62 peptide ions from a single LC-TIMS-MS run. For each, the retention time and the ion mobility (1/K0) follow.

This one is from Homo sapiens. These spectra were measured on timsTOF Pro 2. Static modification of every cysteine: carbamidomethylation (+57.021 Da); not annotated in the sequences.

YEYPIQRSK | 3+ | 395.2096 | 19.8 min | 0.754
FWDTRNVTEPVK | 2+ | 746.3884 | 27.5 min | 1.037
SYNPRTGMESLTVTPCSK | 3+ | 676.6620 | 27.2 min | 0.897
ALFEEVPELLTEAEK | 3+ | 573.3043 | 46.2 min | 0.833
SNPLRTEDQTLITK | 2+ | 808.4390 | 24.6 min | 1.067
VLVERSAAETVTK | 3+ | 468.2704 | 39.6 min | 0.729
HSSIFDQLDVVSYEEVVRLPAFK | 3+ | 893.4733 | 46.8 min | 1.096
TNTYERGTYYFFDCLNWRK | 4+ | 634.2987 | 38.0 min | 0.884
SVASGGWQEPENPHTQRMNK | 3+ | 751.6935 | 20.1 min | 0.929
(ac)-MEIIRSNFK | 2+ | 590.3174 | 37.7 min | 0.914
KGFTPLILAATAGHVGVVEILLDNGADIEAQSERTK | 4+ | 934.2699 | 49.6 min | 1.199
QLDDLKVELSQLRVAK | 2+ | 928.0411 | 34.9 min | 1.162
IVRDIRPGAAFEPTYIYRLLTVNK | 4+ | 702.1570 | 41.2 min | 0.989
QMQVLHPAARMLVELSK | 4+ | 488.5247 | 33.4 min | 0.871
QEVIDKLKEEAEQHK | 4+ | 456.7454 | 25.9 min | 0.745
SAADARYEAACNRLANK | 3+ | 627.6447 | 19.4 min | 0.901
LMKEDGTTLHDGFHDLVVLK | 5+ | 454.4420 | 32.3 min | 0.837
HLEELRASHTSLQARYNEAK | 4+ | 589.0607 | 20.0 min | 0.901
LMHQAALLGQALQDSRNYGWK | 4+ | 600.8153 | 36.2 min | 0.841
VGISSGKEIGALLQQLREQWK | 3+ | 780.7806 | 44.6 min | 1.054
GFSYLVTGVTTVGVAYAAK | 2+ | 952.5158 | 42.5 min | 1.268
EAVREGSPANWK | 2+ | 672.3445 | 19.4 min | 0.944
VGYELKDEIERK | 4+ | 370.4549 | 23.0 min | 0.708
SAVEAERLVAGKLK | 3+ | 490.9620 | 25.7 min | 0.808
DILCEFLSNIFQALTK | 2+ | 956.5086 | 56.8 min | 1.184
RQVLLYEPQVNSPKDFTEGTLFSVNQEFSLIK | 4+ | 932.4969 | 45.0 min | 1.141
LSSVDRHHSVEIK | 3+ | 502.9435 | 15.7 min | 0.798
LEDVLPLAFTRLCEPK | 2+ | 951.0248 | 41.9 min | 1.212
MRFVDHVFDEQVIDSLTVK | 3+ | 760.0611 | 39.9 min | 0.914
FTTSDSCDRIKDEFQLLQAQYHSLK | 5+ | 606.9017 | 38.0 min | 0.888
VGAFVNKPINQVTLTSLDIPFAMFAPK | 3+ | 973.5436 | 51.1 min | 1.216
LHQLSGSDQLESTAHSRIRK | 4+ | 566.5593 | 19.8 min | 0.845
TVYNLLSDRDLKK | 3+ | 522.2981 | 27.0 min | 0.796
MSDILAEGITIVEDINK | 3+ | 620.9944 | 53.7 min | 0.923
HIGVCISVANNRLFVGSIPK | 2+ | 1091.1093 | 35.3 min | 1.271
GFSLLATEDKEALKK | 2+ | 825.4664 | 27.9 min | 1.129
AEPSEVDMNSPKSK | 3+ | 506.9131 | 17.3 min | 0.803
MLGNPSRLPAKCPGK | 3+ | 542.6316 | 19.7 min | 0.878
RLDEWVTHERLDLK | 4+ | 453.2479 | 29.3 min | 0.736
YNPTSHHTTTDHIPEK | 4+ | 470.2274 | 15.1 min | 0.786
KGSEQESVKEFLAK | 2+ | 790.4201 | 23.9 min | 1.039
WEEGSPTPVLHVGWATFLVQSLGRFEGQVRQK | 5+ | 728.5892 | 49.8 min | 0.971
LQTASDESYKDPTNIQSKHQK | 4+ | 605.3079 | 17.6 min | 0.859
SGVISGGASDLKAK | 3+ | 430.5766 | 20.0 min | 0.810
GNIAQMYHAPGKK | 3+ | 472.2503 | 19.3 min | 0.765
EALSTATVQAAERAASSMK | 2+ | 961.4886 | 35.3 min | 1.266
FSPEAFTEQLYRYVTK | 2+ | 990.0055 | 46.5 min | 1.232
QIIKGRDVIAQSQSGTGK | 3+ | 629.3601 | 18.9 min | 0.903
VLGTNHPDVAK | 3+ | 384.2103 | 17.0 min | 0.741
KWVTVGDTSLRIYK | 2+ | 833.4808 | 29.6 min | 1.106
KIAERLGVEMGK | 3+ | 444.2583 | 21.2 min | 0.811
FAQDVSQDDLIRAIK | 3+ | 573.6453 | 32.6 min | 0.845
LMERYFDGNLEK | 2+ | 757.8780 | 28.7 min | 1.037
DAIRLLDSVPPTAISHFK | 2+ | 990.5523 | 38.1 min | 1.187
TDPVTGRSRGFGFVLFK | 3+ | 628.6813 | 35.5 min | 0.852
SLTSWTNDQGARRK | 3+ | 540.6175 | 19.8 min | 0.804
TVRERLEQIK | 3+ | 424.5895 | 18.6 min | 0.742
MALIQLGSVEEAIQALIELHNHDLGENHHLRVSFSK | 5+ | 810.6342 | 50.0 min | 0.988
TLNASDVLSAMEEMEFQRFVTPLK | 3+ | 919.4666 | 52.4 min | 1.078
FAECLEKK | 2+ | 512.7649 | 18.3 min | 0.864
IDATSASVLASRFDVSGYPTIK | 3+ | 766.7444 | 39.2 min | 1.047
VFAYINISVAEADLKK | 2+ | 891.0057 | 38.6 min | 1.186